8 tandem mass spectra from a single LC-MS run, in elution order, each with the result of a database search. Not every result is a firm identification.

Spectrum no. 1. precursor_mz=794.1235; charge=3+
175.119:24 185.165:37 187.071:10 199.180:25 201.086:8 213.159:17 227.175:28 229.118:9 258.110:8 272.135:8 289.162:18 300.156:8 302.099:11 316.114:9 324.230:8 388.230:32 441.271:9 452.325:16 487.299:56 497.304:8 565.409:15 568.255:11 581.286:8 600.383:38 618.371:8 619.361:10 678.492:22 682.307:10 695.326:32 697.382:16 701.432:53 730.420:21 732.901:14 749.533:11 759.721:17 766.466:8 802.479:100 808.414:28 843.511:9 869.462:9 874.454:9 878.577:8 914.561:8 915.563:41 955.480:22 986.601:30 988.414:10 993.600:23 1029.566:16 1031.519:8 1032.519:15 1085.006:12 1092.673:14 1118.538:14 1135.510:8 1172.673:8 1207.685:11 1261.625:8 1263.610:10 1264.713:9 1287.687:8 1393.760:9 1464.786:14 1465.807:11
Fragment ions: 175.12 [y1 +R], 289.16 [y2 +N], 388.23 [y3 +V], 487.30 [y4 +V], 600.38 [y5 +L], 701.43 [y6 +T], 802.48 [y7 +T], 915.56 [y8 +L], 986.60 [y9 +A], 1172.67 [y11 +GE], 1287.69 [y12 +D], 452.33 [b4], 565.41 [b5 +I], 678.49 [b6 +I], 749.53 [b7 +A], 878.58 [b8 +E], 993.60 [b9 +D], 497.30 [b9²⁺], 1092.67 [b10 +V], 1207.69 [b11 +D], 1264.71 [b12 +G], 1393.76 [b13 +E], 697.38 [b13²⁺], 1464.79 [b14 +A], 732.90 [b14²⁺], 272.14 [y2-NH3], 185.17 [int(LV-CO)], 187.07 [int(GE)], 199.18 [int(LI-CO)], 201.09 [int(AE)], 213.16 [int(LV)], 227.18 [int(LI)], 258.11 [int(GEA)], 302.10 [int(DGE)], 316.11 [int(AED)], 324.23 [int(PLI)]
Proposed peptide: KPLIIIAEDVDGEALTTLVVNR with an M+1 precursor
Chance of being right: 99%
Formula: C106H183N27O34
Intensity explained: 69%
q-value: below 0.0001

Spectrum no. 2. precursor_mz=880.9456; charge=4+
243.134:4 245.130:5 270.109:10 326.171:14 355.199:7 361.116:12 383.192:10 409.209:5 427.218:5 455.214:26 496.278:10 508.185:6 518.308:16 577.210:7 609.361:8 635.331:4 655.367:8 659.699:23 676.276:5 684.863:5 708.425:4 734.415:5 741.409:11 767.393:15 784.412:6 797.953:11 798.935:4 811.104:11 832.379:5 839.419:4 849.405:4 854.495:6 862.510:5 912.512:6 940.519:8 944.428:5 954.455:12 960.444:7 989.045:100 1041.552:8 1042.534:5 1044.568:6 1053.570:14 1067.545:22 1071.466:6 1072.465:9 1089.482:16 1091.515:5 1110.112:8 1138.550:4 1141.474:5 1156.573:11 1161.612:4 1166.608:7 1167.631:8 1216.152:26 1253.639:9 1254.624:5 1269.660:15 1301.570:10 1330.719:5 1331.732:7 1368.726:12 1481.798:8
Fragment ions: 518.31 [y4], 655.37 [y5 +H], 784.41 [y6 +E], 912.51 [y7 +K], 1041.55 [y8 +E], 1156.57 [y9 +D], 1269.66 [y10 +L], 635.33 [y10²⁺], 1368.73 [y11 +V], 684.86 [y11²⁺], 1481.80 [y12 +I], 741.41 [y12²⁺], 797.95 [y13²⁺ +I], 854.50 [y14²⁺ +I], 940.52 [y16²⁺ +GD], 989.05 [y17²⁺ +P], 659.70 [y17³⁺], 1053.57 [y18²⁺ +E], 1110.11 [y19²⁺ +L], 1167.63 [y20²⁺ +D], 1216.15 [y21²⁺ +P], 811.10 [y21³⁺], 832.38 [b8], 960.44 [b9 +Q], 1089.48 [b10 +E], 1301.57 [b12 +PD], 767.39 [y6-NH3], 1138.55 [y9-H2O], 1044.57 [y18-H2O²⁺], 1071.47 [b10-H2O], 1072.47 [b10-NH3], 243.13 [int(LE)], 270.11 [int(PGD)], 326.17 [int(PDL)], 383.19 [int(PGDI)], 455.21 [int(EPDL)], 496.28 [int(PGDII)], 609.36 [int(PGDIII)]
Proposed peptide: IVFNGEGDQEPDLEPGDIIIVLDEKEHPVFR with an M+1 precursor
Chance of being right: 99%
Formula: C158H243N39O52
Intensity explained: 74%
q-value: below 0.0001

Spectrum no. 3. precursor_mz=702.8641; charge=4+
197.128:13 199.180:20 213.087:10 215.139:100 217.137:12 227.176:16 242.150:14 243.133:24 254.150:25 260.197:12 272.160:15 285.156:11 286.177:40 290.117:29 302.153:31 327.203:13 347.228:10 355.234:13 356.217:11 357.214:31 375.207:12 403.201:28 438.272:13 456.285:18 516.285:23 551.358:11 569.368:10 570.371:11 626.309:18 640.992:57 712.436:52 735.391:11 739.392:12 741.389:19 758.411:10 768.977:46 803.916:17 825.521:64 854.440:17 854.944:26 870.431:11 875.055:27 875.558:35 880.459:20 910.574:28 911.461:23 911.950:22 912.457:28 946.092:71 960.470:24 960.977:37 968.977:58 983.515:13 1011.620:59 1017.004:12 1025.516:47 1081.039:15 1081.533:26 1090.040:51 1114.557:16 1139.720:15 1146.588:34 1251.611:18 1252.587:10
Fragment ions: 260.20 [y2 +LK], 347.23 [y3 +S], 741.39 [y6 +HQE], 870.43 [y7 +E], 983.52 [y8 +L], 1114.56 [y9 +M], 1251.61 [y10 +H], 626.31 [y10²⁺], 739.39 [y12²⁺ +LL], 803.92 [y13²⁺ +E], 854.44 [y14²⁺ +T], 911.46 [y15²⁺ +N], 968.98 [y16²⁺ +D], 1025.52 [y17²⁺ +I], 1090.04 [y18²⁺ +E], 1146.59 [y19²⁺ +L], 215.14 [b2 +IT], 272.16 [b3 +G], 403.20 [b4 +M], 516.29 [b5 +L], 758.41 [b7 +LE], 960.47 [y16-NH3²⁺], 1017.00 [y17-NH3²⁺], 1081.04 [y18-H2O²⁺], 1081.53 [y18-NH3²⁺], 197.13 [b2-H2O], 254.15 [b3-H2O], 375.21 [a4], 199.18 [int(LL-CO)], 227.18 [int(LL)], 243.13 [int(LE)], 290.12 [int(TGM)], 302.15 [int(GML)], 356.22 [int(LLE)], 854.94 [y14²⁺ 13C], 960.98 [y16-NH3²⁺ 13C]
Proposed peptide: ITGMLLEIDNTELLHMLEHQESLK with an M+1 precursor
Chance of being right: 99%
Formula: C122H203N31O40S2
Intensity explained: 54%
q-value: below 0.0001

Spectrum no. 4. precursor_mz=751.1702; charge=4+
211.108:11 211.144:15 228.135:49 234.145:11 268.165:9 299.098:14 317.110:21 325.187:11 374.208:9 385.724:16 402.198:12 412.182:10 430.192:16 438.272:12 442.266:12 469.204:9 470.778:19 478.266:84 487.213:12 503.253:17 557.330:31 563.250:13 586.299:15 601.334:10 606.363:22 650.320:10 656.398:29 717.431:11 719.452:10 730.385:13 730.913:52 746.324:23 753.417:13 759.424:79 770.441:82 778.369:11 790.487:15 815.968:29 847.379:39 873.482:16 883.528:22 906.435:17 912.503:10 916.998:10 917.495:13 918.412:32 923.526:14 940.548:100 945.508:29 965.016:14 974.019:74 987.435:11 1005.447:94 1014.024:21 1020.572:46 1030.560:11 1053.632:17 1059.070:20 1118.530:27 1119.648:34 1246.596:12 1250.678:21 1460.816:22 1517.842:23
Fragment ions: 234.15 [y2 +SK], 478.27 [y4 +PF], 606.36 [y5 +K], 719.45 [y6 +L], 790.49 [y7 +A], 1020.57 [y9 +TE], 1119.65 [y10 +V], 1250.68 [y11 +M], 1460.82 [y13 +PL], 730.91 [y13²⁺], 1517.84 [y14 +G], 759.42 [y14²⁺], 815.97 [y15²⁺ +L], 873.48 [y16²⁺ +D], 917.00 [y17²⁺ +S], 945.51 [y18²⁺ +G], 974.02 [y19²⁺ +G], 1030.56 [y20²⁺ +I], 1059.07 [y21²⁺ +G], 557.33 [b5], 656.40 [b6 +V], 770.44 [b7 +N], 385.72 [b7²⁺], 883.53 [b8 +I], 442.27 [b8²⁺], 940.55 [b9 +G], 470.78 [b9²⁺], 1053.63 [b10 +I], 965.02 [y19-H2O²⁺], 753.42 [b7-NH3], 923.53 [b9-NH3], 211.14 [int(PL)], 228.14 [int(NI)], 268.17 [int(LGP)], 317.11 [int(GGSD)], 917.50 [y17²⁺ 13C]
Proposed peptide: KITDVVNIGIGGSDLGPLMVTEALKPFSK with an M+2 precursor
Chance of being right: 99%
Formula: C135H227N33O41S
Intensity explained: 68%
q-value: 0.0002

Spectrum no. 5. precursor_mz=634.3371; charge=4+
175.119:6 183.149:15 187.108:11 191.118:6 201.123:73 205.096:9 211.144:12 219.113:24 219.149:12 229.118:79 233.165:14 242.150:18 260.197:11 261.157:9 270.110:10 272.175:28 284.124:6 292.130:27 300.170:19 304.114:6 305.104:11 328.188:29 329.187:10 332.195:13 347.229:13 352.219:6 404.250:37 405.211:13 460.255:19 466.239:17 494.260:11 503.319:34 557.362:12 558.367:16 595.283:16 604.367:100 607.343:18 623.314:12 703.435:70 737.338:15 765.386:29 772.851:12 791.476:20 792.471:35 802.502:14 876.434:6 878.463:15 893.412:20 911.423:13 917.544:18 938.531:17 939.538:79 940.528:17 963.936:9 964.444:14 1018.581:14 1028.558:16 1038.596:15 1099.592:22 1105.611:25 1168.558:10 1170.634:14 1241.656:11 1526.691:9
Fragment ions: 260.20 [y2 +LK], 347.23 [y3 +S], 404.25 [y4 +G], 503.32 [y5 +V], 604.37 [y6 +T], 703.44 [y7 +V], 352.22 [y7²⁺], 802.50 [y8 +V], 1018.58 [y10 +TD], 1105.61 [y11 +S], 219.11 [b2 +FA], 332.20 [b3 +I], 460.26 [b4 +Q], 623.31 [b5 +Y], 911.42 [b9], 1168.56 [b12 +LSG], 893.41 [b9-H2O], 191.12 [a2], 292.13 [int(SGF)], 304.11 [int(STD)], 405.21 [int(IQY)]
Proposed peptide: FAIQYGSGSLSGFLSTDVVTVGSLK with an M+1 precursor
Chance of being right: 99%
Formula: C115H181N27O37
Intensity explained: 37%
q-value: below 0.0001

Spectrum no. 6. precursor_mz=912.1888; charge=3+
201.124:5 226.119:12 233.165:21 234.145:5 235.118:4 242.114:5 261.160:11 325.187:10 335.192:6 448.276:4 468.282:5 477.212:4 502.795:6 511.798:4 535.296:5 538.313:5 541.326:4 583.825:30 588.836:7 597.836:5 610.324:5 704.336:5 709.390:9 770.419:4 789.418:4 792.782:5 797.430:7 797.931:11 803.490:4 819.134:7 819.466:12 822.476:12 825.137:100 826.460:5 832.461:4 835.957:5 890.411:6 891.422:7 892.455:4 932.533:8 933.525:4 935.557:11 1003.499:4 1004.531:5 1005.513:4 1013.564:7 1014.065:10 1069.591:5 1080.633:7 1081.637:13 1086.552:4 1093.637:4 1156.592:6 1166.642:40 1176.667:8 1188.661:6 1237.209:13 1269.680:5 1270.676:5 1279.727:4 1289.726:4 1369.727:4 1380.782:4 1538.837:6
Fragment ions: 234.15 [y2 +SK], 335.19 [y3 +T], 448.28 [y4 +I], 803.49 [y7 +ILE], 932.53 [y8 +E], 1069.59 [y9 +H], 535.30 [y9²⁺], 1166.64 [y10 +P], 583.83 [y10²⁺], 1279.73 [y11 +L], 1380.78 [y12 +T], 1538.84 [y14 +SA], 826.46 [y15²⁺ +I], 1188.66 [y22²⁺], 792.78 [y22³⁺], 1237.21 [y23²⁺ +P], 825.14 [y23³⁺], 261.16 [b2 +FL], 1013.56 [b19-H2O²⁺], 1014.07 [b19-NH3²⁺], 233.17 [a2]
Proposed peptide: FLPPSTQVVLISATLPHEILEITSK with an M+1 precursor
Chance of being right: 99%
Formula: C127H209N29O37
Intensity explained: 53%
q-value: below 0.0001

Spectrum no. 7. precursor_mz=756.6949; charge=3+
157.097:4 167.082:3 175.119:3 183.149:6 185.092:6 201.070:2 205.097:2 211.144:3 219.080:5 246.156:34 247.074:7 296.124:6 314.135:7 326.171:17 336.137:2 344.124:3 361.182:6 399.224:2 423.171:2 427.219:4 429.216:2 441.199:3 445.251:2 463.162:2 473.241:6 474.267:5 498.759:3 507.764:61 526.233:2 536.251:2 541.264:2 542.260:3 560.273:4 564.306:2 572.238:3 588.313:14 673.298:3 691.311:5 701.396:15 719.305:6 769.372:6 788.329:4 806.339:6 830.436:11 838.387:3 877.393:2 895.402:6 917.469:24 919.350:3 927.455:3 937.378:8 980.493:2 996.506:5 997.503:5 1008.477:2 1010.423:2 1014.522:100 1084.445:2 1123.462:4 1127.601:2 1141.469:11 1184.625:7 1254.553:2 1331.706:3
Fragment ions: no ion series assigned
Proposed peptide: no confident match

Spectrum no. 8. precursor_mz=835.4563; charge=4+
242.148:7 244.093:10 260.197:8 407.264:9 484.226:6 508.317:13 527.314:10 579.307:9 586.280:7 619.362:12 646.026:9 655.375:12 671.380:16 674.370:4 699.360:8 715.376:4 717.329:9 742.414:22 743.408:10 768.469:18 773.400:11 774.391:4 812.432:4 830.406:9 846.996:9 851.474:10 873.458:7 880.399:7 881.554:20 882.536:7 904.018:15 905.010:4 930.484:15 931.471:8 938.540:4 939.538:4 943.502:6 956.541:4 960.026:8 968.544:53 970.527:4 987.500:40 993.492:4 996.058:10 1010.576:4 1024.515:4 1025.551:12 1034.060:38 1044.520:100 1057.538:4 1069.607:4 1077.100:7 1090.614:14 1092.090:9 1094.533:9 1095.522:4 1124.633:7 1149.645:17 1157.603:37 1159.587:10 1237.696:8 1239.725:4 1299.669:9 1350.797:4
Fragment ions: 260.20 [y2 +LK], 407.26 [y3 +F], 508.32 [y4 +T], 671.38 [y5 +Y], 742.41 [y6 +A], 873.46 [y7 +M], 930.48 [y8 +G], 987.50 [y9 +G], 1044.52 [y10 +G], 1157.60 [y11 +I], 579.31 [y11²⁺], 527.31 [b5], 655.38 [b6 +Q], 768.47 [b7 +L], 881.55 [b8 +I], 1010.58 [b9 +E], 1124.63 [b10 +N], 1237.70 [b11 +L], 619.36 [b11²⁺], 1350.80 [b12 +L], 847.00 [b15²⁺ +DKV], 904.02 [b16²⁺ +N], 968.54 [b17²⁺ +E], 646.03 [b17³⁺], 1034.06 [b18²⁺ +M], 1090.61 [b19²⁺ +I], 960.03 [b17-NH3²⁺], 1025.55 [b18-NH3²⁺], 242.15 [int(IQ)], 244.09 [int(EN)]
Proposed peptide: VADKIQLIENLLDKVNEMIIGGGMAYTFLK with an M+2 precursor
Chance of being right: 99%
Formula: C151H250N36O44S2
Intensity explained: 71%
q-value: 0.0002

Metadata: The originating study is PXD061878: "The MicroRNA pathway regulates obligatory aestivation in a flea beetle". Sample organism: Psylliodes chrysocephalus. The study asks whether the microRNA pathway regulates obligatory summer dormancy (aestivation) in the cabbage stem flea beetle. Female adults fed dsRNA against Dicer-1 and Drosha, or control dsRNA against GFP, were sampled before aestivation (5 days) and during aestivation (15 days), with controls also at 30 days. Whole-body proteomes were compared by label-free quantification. Sample conditions: material: whole body, adult females (pool of 4). The proteins were cleaved with trypsin. MS/MS on Q Exactive, fragmentation by HCD.